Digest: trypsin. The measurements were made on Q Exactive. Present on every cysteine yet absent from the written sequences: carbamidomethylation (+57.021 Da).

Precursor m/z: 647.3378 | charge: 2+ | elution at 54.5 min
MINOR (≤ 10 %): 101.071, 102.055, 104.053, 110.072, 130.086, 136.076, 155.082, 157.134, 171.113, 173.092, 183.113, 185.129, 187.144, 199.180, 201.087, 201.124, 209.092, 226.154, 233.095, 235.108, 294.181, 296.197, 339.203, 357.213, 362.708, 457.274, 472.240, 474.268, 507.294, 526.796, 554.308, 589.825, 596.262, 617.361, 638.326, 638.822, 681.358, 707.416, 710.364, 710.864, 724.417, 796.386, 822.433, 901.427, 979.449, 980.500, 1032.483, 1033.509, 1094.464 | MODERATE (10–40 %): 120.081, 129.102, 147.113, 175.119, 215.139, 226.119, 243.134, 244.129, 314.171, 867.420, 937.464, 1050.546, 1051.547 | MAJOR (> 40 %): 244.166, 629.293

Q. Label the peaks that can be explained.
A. 147.11 (y1) | 294.18 (y2) | 507.29 (y4) | 707.42 (y6) | 822.43 (y7) | 937.46 (y8) | 1050.55 (y9) | 589.83 (y10++) | 244.13 (b2) | 357.21 (b3) | 472.24 (b4) | 901.43 (b8) | 129.10 (y1-H2O) | 130.09 (y1-NH3) | 226.12 (b2-H2O) | 339.20 (b3-H2O) | 638.33 (precursor-H2O++) | 638.82 (precursor-NH3++) | 120.08 (immonium F) | 1051.55 (y9 iso1)

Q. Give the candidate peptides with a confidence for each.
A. DKIDDTVNVFK (prob. 0.99)

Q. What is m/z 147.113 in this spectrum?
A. Ion: y1. m/z: 147.113. Corresponds to the last residue (K), charge 1+.

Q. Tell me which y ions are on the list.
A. y1, y2, y4, y6, y7, y8, y9 and y10.